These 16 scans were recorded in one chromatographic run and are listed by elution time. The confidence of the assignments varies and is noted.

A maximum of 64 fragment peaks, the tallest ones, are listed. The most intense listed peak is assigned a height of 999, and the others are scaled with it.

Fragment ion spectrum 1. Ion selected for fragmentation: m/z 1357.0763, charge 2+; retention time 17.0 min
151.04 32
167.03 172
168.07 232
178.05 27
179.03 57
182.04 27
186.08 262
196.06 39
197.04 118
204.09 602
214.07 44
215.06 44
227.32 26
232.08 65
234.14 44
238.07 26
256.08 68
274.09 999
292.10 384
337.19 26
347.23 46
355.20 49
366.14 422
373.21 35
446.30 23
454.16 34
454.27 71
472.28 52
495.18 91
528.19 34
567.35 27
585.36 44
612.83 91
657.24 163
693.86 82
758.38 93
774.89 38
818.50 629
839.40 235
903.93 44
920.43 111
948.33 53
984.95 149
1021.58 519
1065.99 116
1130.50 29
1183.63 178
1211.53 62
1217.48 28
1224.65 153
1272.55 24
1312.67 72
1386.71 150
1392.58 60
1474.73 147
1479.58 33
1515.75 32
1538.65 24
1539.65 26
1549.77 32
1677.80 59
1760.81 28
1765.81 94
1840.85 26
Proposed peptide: VATTVISK + O-linked sugar of composition HexNAc2Hex2NeuAc4 (+1894.646 Da) (site open)
How sure: 0.90
Not ruled out: none found
Precursor neutral mass: 2712.138 Da
Fragment annotation:
274.09	NeuAc-H2O oxonium
818.50	Y0
204.09	HexNAc oxonium
1021.58	Y1
366.14	HexHexNAc oxonium
292.10	NeuAc oxonium
186.08	HexNAc-H2O oxonium
168.07	HexNAc-2H2O oxonium
657.24	HexHexNAcNeuAc oxonium
454.27	b_5-H2O
472.28	b_5
355.20	b_4-H2O
347.23	y_3
234.14	y_2
585.36	b_6
373.21	b_4
528.19	Hex2HexNAc oxonium
567.35	b_6-H2O
446.30	y_4

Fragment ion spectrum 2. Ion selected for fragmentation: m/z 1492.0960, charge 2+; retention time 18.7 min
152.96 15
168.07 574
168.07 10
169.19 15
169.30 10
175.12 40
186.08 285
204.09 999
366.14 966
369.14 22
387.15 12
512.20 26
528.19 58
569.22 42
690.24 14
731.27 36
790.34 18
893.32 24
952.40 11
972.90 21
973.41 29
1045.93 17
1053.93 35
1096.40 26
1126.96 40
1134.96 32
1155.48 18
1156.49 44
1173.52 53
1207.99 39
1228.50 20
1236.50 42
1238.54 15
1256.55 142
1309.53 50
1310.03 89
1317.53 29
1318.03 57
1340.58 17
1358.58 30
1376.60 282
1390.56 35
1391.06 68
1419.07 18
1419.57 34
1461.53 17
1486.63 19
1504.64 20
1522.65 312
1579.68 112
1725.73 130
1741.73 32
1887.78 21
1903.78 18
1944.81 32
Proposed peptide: EEQFN(+1809.67)STYR
How sure: 0.90
Not ruled out: none found
Chemical formula: C120H187N19O68
Precursor neutral mass: 2982.177 Da
Residues whose order the peaks leave open: E1-Q3, F4-Y8
Fragment annotation:
204.09	HexNAc oxonium
366.14	HexHexNAc oxonium
168.07	HexNAc-2H2O oxonium
1522.65	Y1+Fuc
186.08	HexNAc-H2O oxonium
1376.60	Y1
1725.73	Y2+Fuc
1579.68	Y2
528.19	Hex2HexNAc oxonium
1173.52	Y0
175.12	y_1
1741.73	Y3
512.20	HexHexNAcFuc oxonium
369.14	b_3-H2O
1903.78	Y4
790.34	Y2^2
387.15	b_3
952.40	Y4^2

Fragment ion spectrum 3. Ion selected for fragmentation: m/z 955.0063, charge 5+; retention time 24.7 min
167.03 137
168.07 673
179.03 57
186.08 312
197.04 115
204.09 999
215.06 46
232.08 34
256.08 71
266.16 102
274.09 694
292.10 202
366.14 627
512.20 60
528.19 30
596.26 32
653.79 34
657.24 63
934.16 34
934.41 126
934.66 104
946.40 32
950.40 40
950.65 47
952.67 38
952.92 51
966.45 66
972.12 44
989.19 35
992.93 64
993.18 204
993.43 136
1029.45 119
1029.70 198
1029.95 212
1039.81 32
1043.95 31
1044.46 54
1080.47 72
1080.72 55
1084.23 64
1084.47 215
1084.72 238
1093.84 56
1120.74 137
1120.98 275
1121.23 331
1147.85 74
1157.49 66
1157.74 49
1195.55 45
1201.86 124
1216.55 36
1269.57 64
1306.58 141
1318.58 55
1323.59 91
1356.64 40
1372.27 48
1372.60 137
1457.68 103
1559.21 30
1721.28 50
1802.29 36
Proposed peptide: unknown
Precursor neutral mass: 4769.995 Da

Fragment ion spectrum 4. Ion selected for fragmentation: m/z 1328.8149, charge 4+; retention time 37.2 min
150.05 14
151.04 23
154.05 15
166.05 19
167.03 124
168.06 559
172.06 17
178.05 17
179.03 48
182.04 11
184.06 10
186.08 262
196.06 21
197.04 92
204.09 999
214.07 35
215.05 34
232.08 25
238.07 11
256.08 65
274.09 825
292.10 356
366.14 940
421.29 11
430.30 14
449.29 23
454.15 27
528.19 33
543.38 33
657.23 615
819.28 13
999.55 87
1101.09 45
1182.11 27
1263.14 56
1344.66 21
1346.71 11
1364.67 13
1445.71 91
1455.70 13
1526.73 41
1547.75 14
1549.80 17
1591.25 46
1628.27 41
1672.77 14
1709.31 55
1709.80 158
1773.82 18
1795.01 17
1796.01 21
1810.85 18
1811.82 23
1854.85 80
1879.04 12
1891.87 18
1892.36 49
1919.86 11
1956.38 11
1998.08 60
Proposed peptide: VVLHPN(+3517.23)YSQVDIGLIK
How sure: 0.90
Not ruled out: none found
Chemical formula: C217H351N31O120
Precursor neutral mass: 5311.230 Da
Residues whose order the peaks leave open: V1-H4, P5-D11, G13-K16
Fragment annotation:
204.09	HexNAc oxonium
366.14	HexHexNAc oxonium
274.09	NeuAc-H2O oxonium
657.23	HexHexNAcNeuAc oxonium
168.06	HexNAc-2H2O oxonium
292.10	NeuAc oxonium
186.08	HexNAc-H2O oxonium
999.55	Y1^2
1998.08	Y1
1263.14	Y4^2
1101.09	Y2^2
543.38	y_5
528.19	Hex2HexNAc oxonium
1182.11	Y3^2
449.29	b_4
1796.01	Y0 isotope
1795.01	Y0
430.30	y_4
421.29	a_4
1346.71	y_12

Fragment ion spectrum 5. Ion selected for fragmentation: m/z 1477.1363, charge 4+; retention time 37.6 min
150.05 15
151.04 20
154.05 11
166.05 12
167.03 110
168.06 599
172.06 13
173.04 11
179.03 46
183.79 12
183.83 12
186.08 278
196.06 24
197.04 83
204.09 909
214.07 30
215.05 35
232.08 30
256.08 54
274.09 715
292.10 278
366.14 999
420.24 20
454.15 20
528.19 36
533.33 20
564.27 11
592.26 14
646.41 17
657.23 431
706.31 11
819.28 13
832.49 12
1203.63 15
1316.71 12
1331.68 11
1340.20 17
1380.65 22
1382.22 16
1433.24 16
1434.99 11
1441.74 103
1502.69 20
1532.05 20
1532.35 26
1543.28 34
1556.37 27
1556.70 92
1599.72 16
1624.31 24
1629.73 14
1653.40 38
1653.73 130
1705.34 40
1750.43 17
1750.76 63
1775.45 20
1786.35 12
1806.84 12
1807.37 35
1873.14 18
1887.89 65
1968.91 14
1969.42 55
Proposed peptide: MVSHHN(+3226.13)LTTGATLINEQWLLTTAK
How sure: 0.90
Not ruled out: none found
Chemical formula: C241H390N42O125S
Precursor neutral mass: 5904.516 Da
Residues whose order the peaks leave open: M1-H5, L7-L13, N15-Q17, T21-K24
Fragment annotation:
366.14	HexHexNAc oxonium
204.09	HexNAc oxonium
274.09	NeuAc-H2O oxonium
168.06	HexNAc-2H2O oxonium
657.23	HexHexNAcNeuAc oxonium
186.08	HexNAc-H2O oxonium
292.10	NeuAc oxonium
1441.74	Y1^2
1705.34	Y4^2
528.19	Hex2HexNAc oxonium
1543.28	Y2^2
1624.31	Y3^2
533.33	y_5
420.24	y_4
1340.20	Y0^2
646.41	y_6
1203.63	y_10
592.26	b_5
1316.71	y_11
1786.35	Y5^2
832.49	y_7
564.27	a_5
706.31	b_6

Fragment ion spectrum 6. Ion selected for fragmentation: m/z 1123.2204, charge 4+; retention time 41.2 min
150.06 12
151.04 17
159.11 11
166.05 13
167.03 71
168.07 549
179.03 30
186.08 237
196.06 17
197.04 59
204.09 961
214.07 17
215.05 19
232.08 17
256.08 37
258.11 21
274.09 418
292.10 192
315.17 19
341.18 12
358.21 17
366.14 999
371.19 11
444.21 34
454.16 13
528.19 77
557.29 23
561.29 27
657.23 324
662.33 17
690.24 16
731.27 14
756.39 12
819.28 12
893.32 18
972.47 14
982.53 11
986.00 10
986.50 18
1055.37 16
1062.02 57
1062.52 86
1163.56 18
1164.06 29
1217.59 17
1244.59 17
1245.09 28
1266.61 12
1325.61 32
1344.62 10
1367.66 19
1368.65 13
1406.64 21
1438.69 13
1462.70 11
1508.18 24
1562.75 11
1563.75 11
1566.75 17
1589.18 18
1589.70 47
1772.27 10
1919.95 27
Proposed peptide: SVQEIQATFFYFTPN(+2569.90)K
How sure: 0.90
Not ruled out: none found
Chemical formula: C189H289N27O97
Precursor neutral mass: 4488.852 Da
Residues whose order the peaks leave open: S1-Q3, Q6-A7, T8-T13, P14-K16
Fragment annotation:
366.14	HexHexNAc oxonium
204.09	HexNAc oxonium
168.07	HexNAc-2H2O oxonium
274.09	NeuAc-H2O oxonium
657.23	HexHexNAcNeuAc oxonium
186.08	HexNAc-H2O oxonium
292.10	NeuAc oxonium
1062.52	Y1^2 isotope
528.19	Hex2HexNAc oxonium
1062.02	Y1^2
444.21	b_4
1325.61	Y4^2
1164.06	Y2^2 isotope
1245.09	Y3^2 isotope
1919.95	Y0
557.29	b_5
1406.64	Y5^2
258.11	int QE
315.17	b_3
1163.56	Y2^2
986.50	b_9-H2O
358.21	y_3
1217.59	y_10-H2O
1244.59	Y3^2
341.18	y_3-NH3
756.39	b_7
159.11	a_2
1563.75	b_13 isotope
371.19	int QEI
1562.75	b_13

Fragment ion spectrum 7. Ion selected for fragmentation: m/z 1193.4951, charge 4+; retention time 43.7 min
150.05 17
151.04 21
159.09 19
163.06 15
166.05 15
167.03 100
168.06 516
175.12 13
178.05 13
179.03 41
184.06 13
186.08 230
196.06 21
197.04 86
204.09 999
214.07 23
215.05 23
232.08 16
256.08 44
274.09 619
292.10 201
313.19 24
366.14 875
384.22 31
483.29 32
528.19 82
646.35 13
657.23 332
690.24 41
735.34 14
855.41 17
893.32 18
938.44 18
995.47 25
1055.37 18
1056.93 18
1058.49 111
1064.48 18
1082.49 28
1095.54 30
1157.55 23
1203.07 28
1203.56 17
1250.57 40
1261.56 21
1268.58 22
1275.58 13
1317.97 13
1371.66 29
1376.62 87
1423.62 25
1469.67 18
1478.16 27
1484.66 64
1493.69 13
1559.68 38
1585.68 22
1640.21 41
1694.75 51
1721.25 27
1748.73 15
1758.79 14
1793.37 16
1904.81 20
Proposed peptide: ALQAVYSMMSWPDDVPPEGWNR carrying about 2222 Da of N-glycan of unsettled composition
How sure: 0.90
Not ruled out: none found
Precursor neutral mass: 4769.951 Da
Fragment annotation:
204.09	HexNAc oxonium
366.14	HexHexNAc oxonium
274.09	NeuAc-H2O oxonium
168.06	HexNAc-2H2O oxonium
657.23	HexHexNAcNeuAc oxonium
186.08	HexNAc-H2O oxonium
292.10	NeuAc oxonium
1376.62	Y1^2
528.19	Hex2HexNAc oxonium
1694.75	b_15
1640.21	Y4^2
1250.57	b_11-H2O
483.29	b_5
384.22	b_4
1082.49	b_10
1721.25	Y5^2
1478.16	Y2^2
995.47	b_9
313.19	b_3
1268.58	b_11
159.09	imm W
1064.48	b_10-H2O
855.41	y_7
646.35	b_6
175.12	y_1

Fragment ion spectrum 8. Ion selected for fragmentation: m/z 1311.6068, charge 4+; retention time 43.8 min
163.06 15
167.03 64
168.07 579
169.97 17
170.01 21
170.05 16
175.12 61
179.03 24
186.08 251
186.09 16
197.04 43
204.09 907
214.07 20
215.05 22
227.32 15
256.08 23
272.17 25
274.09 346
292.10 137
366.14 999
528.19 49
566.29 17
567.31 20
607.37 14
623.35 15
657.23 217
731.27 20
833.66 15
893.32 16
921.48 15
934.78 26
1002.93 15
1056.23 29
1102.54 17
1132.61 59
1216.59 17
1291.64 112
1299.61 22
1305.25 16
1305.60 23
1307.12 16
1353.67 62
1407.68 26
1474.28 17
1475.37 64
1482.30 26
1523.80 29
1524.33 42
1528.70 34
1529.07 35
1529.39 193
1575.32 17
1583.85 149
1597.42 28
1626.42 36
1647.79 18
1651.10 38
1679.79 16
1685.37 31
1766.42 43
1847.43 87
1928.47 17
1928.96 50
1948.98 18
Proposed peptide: no reliable match
Precursor neutral mass: 5242.398 Da

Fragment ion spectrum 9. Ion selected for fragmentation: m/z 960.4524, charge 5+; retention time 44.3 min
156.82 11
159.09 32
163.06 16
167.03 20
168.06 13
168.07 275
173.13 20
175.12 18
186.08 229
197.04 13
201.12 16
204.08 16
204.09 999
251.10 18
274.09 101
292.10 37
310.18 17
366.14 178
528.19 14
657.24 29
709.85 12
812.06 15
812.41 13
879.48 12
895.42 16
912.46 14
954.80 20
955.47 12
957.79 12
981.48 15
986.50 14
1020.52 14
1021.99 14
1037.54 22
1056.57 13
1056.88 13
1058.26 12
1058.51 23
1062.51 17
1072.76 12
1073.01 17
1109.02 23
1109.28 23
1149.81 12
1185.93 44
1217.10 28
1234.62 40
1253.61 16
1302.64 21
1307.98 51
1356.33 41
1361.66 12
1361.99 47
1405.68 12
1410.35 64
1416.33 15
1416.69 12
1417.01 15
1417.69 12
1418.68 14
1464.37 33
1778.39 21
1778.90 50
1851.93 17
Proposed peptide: not identified
Precursor neutral mass: 4797.226 Da

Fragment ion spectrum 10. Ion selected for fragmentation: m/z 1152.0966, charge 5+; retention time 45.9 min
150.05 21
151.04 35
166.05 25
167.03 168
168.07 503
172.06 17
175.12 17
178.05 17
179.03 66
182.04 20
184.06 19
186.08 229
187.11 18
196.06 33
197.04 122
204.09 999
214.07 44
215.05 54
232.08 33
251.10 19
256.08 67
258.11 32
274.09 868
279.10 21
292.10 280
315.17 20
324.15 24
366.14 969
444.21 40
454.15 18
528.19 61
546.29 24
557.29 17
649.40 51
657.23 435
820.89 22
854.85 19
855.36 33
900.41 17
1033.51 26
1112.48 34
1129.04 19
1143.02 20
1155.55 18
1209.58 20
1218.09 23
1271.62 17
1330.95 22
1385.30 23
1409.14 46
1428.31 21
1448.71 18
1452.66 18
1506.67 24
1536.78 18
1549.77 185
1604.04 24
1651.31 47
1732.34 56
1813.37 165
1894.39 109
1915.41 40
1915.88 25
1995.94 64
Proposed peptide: SVQEIQATFFYFTPN(+2861.00)KTEDTIFLR
How sure: 0.90
Not ruled out: none found
Chemical formula: C244H375N39O119
Precursor neutral mass: 5755.447 Da
Residues whose order the peaks leave open: S1-V2, Q6-D19, T20-L23
Fragment annotation:
204.09	HexNAc oxonium
366.14	HexHexNAc oxonium
274.09	NeuAc-H2O oxonium
168.07	HexNAc-2H2O oxonium
657.23	HexHexNAcNeuAc oxonium
292.10	NeuAc oxonium
186.08	HexNAc-H2O oxonium
1549.77	Y1^2
1813.37	Y4^2
1894.39	Y5^2
528.19	Hex2HexNAc oxonium
1732.34	Y3^2
649.40	y_5
1651.31	Y2^2
444.21	b_4
258.11	int QE
1033.51	Y1^3
315.17	b_3
187.11	b_2
175.12	y_1
557.29	b_5

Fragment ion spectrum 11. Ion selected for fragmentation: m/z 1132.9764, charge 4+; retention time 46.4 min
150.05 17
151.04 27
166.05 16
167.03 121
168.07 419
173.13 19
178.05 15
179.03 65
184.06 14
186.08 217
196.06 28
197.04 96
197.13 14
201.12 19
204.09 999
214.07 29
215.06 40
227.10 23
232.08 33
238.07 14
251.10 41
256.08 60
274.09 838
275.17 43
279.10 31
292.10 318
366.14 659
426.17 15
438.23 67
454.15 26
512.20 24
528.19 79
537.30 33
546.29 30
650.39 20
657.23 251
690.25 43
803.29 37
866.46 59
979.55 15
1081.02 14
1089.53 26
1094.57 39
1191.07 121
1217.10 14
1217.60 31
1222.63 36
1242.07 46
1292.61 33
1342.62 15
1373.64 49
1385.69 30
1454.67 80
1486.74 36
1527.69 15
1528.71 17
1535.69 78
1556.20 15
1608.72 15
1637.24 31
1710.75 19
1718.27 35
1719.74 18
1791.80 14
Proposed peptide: SLTFN(+2350.83)ETYQDISELVYGAK
How sure: 0.90
Not ruled out: none found
Chemical formula: C188H294N28O99
Precursor neutral mass: 4527.876 Da
Residues whose order the peaks leave open: S1-L2, T3-E6, S12-E13, G17-K19
Fragment annotation:
204.09	HexNAc oxonium
274.09	NeuAc-H2O oxonium
366.14	HexHexNAc oxonium
168.07	HexNAc-2H2O oxonium
292.10	NeuAc oxonium
657.23	HexHexNAcNeuAc oxonium
186.08	HexNAc-H2O oxonium
1191.07	Y1^2
1454.67	Y4^2
528.19	Hex2HexNAc oxonium
1535.69	Y5^2
438.23	y_4
866.46	y_8
1373.64	Y3^2
275.17	y_3
1094.57	y_10
1486.74	y_13
1222.63	y_11
537.30	y_5
1292.61	Y2^2
1385.69	y_12
1089.53	Y0^2
512.20	HexHexNAcFuc oxonium
650.39	y_6
201.12	b_2
173.13	a_2
979.55	y_9

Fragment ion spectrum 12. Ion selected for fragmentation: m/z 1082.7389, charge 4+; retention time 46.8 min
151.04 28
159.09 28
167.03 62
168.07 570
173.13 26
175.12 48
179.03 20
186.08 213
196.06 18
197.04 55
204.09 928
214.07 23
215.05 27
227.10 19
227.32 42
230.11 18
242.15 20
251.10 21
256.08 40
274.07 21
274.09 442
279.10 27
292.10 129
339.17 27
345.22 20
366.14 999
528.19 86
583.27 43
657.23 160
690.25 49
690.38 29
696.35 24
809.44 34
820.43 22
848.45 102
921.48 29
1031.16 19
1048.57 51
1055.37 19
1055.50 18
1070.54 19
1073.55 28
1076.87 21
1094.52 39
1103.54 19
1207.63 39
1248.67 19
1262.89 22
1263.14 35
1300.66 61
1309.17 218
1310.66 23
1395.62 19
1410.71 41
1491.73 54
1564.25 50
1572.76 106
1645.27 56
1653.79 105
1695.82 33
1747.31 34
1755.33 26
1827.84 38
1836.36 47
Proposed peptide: GC(+57.02)VLLSYLNETVTVSASLESVR carrying about 1931 Da of N-glycan of unsettled composition
How sure: 0.90
Not ruled out: none found
Precursor neutral mass: 4326.926 Da
Fragment annotation:
366.14	HexHexNAc oxonium
204.09	HexNAc oxonium
168.07	HexNAc-2H2O oxonium
186.08	HexNAc-H2O oxonium
848.45	y_8
528.19	Hex2HexNAc oxonium
1300.66	Y1^2
1645.27	Y5^2
1048.57	y_10
1564.25	Y4^2
175.12	y_1
690.38	y_6
251.10	int SY
1248.67	y_12

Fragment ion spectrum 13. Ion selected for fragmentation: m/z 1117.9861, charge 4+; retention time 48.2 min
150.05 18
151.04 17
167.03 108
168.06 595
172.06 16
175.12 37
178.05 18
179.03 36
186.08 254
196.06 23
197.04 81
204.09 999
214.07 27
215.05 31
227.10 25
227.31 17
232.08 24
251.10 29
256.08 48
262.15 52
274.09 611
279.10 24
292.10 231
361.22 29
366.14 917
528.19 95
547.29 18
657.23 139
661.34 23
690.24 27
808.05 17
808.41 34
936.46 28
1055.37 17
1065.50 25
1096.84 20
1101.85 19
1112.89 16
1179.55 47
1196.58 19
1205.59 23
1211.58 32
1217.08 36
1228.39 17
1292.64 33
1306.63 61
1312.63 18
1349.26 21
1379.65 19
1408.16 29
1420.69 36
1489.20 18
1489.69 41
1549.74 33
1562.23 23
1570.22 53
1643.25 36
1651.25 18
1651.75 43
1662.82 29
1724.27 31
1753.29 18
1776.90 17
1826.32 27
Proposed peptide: MLN(+2059.73)TSSLLEQLNEQFNWVSR
How sure: 0.90
Not ruled out: none found
Chemical formula: C184H294N34O91S
Precursor neutral mass: 4467.915 Da
Residues whose order the peaks leave open: M1-L7
Fragment annotation:
204.09	HexNAc oxonium
366.14	HexHexNAc oxonium
274.09	NeuAc-H2O oxonium
168.06	HexNAc-2H2O oxonium
186.08	HexNAc-H2O oxonium
292.10	NeuAc oxonium
657.23	HexHexNAcNeuAc oxonium
528.19	Hex2HexNAc oxonium
1306.63	Y1^2
1570.22	Y4^2
262.15	y_2
1179.55	y_9
1651.75	Y5^2 isotope
1489.69	Y3^2 isotope
175.12	y_1
1420.69	y_11
808.41	y_6
1292.64	y_10
1549.74	y_12
1662.82	y_13
361.22	y_3
1408.16	Y2^2
936.46	y_7
1065.50	y_8
661.34	y_5
1379.65	Y1+Fuc^2
547.29	y_4
1651.25	Y5^2
1489.20	Y3^2

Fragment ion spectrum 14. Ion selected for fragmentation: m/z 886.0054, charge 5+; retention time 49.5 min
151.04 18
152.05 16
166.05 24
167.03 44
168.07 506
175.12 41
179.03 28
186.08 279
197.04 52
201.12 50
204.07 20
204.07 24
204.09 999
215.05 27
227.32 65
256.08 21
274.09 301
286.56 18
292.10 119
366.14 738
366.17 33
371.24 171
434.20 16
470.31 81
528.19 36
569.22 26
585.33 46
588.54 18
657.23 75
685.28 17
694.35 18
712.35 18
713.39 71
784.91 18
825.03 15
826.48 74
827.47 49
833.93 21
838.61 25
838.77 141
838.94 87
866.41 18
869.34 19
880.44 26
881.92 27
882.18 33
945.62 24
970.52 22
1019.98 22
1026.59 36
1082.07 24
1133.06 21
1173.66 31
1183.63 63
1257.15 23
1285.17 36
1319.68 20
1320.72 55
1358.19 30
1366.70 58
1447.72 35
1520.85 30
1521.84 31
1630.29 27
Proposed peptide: VSNQTLSLFFTVLQDVPVR carrying about 2263 Da of N-glycan of unsettled composition
How sure: 0.90
Not ruled out: none found
Precursor neutral mass: 4424.991 Da
Fragment annotation:
204.09	HexNAc oxonium
366.14	HexHexNAc oxonium
168.07	HexNAc-2H2O oxonium
274.09	NeuAc-H2O oxonium
186.08	HexNAc-H2O oxonium
371.24	y_3
292.10	NeuAc oxonium
470.31	y_4
657.23	HexHexNAcNeuAc oxonium
826.48	y_7
713.39	y_6
1183.63	Y1^2
1320.72	y_11
201.12	int LS
585.33	y_5
175.12	y_1
528.19	Hex2HexNAc oxonium
1026.59	y_9
1285.17	Y2^2
1173.66	y_10
1521.84	y_13 isotope
1358.19	Y2+Fuc^2
1520.85	y_13

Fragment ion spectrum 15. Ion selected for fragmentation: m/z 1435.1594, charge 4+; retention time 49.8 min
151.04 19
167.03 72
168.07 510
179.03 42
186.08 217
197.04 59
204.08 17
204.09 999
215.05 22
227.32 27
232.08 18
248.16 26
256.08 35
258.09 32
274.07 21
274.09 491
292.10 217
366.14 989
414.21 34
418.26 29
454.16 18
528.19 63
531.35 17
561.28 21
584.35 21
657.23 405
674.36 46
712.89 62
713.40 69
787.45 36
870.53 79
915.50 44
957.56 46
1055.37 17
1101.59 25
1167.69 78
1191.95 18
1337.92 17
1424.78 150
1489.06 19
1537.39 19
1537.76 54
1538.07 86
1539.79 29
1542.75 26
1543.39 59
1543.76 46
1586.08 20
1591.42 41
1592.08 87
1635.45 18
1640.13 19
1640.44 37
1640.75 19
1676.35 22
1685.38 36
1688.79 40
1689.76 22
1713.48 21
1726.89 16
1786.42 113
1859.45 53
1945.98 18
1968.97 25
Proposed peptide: LYHFLLGAWSLNATELDPC(+57.02)PLSPELLGLTK plus an N-glycan near 2368 Da; its composition is open, taking the precursor as the M+1 isotope peak
How sure: 0.90
Not ruled out: none found
Precursor neutral mass: 5736.608 Da
Fragment annotation:
204.09	HexNAc oxonium
366.14	HexHexNAc oxonium
168.07	HexNAc-2H2O oxonium
274.09	NeuAc-H2O oxonium
657.23	HexHexNAcNeuAc oxonium
186.08	HexNAc-H2O oxonium
292.10	NeuAc oxonium
1424.78	y_13
1786.42	Y1^2
870.53	y_8
1167.69	y_11
713.40	y_13^2 isotope
528.19	Hex2HexNAc oxonium
712.89	y_13^2
1859.45	Y1+Fuc^2
674.36	b_5
957.56	y_9
915.50	b_8
787.45	b_6
414.21	b_3
258.09	int PC(+57.02)
418.26	y_4
1539.79	y_14
248.16	y_2
1968.97	Y3^2
1101.59	b_9
584.35	y_11^2
561.28	b_4
531.35	y_5

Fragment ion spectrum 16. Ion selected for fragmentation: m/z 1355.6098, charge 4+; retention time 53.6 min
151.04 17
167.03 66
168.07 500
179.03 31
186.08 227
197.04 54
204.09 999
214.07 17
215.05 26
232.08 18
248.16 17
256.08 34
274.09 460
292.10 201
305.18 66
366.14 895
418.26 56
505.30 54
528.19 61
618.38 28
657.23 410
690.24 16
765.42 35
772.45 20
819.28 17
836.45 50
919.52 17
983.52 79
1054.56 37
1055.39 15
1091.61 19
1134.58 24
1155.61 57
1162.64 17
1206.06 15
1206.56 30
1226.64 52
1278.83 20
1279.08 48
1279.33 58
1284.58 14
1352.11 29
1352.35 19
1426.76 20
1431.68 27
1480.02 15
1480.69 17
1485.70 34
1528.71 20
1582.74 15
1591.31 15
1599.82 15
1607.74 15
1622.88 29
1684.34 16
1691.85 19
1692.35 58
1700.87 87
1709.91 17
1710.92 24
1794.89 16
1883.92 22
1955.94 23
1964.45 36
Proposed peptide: QLAHQSNSTNIFFSPVSIATAFAM(+15.99)LSLGTK, glycosylated (about 2222 Da of glycan, composition uncertain)
How sure: 0.90
Not ruled out: none found
Precursor neutral mass: 5418.410 Da
Fragment annotation:
204.09	HexNAc oxonium
366.14	HexHexNAc oxonium
168.07	HexNAc-2H2O oxonium
274.09	NeuAc-H2O oxonium
657.23	HexHexNAcNeuAc oxonium
186.08	HexNAc-H2O oxonium
292.10	NeuAc oxonium
1700.87	Y1^2
983.52	y_9
305.18	y_3
528.19	Hex2HexNAc oxonium
1155.61	y_11
418.26	y_4
505.30	y_5
1226.64	y_12
836.45	y_8
1054.56	y_10
1964.45	Y4^2
765.42	y_7
1622.88	y_16
618.38	y_6
1710.92	y_17 isotope
1426.76	y_14
772.45	y_8-CH4SO
1091.61	y_11-CH4SO
1709.91	y_17
248.16	y_2
919.52	y_9-CH4SO
1162.64	y_12-CH4SO

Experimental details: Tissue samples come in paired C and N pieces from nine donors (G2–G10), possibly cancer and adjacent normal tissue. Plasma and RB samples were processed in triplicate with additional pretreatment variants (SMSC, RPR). The sample: material: plasma. Proteolysis was carried out with trypsin. Fragmentation by HCD.